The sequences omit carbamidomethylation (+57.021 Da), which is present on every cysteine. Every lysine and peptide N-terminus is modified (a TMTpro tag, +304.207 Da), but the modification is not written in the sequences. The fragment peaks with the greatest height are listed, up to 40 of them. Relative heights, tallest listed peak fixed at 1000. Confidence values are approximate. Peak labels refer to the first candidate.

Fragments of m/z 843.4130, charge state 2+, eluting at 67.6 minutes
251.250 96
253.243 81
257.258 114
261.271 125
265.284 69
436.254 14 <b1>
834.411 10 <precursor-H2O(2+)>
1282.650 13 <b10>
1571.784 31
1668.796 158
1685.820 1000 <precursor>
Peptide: MFGGPGTSSRPSSN (0.60); anything else (0.40)

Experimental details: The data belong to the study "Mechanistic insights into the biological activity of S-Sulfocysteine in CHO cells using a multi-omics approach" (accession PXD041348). The sample is from Cricetulus griseus. The sample: run type: fraction series; strain: CHO-K1 GS; material: cells; extract: tryptic peptides, high pH reversed-phase fraction; fraction: fraction 4. The protease here was trypsin. Recorded on timsTOF Pro.